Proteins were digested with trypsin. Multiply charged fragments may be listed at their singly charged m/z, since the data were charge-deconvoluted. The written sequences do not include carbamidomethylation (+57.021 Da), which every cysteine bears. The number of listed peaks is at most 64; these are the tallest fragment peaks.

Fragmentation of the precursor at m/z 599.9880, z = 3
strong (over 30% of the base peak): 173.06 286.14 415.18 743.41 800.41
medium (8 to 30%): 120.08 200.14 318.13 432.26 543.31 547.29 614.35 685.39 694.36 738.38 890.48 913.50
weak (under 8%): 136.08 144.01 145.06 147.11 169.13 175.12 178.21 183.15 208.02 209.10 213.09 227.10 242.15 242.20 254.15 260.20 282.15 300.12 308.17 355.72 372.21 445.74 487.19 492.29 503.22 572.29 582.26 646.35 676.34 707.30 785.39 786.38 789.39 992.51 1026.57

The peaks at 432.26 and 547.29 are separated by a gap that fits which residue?
The spacing comes out at 115.03. That corresponds to asparagine (N) with deamidation, residue mass 115.03.

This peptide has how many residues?
17 residues long.

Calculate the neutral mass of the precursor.
The m/z less the proton mass (1.00728), all multiplied by 3, is 1796.942 Da.

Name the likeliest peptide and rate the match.
AHVLADSLTFPVN[+0.9840]GISR
Chance of being right: 0.99

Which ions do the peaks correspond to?
743.41 [y7] | 286.14 [int. N[+0.9840]GI] | 547.29 [y5] | 890.48 [y8] | 120.08 [F immonium] | 432.26 [y4] | 694.36 [b7] | 445.74 [y8++] | 676.34 [b7-H2O] | 308.17 [b3] | 646.35 [y6] | 209.10 [b2] | 492.29 [b5] | 372.21 [y7++] | 175.12 [y1]

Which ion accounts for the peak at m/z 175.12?
The identity of the m/z 175.12 peak is y1: the last residue (R), charge 1+.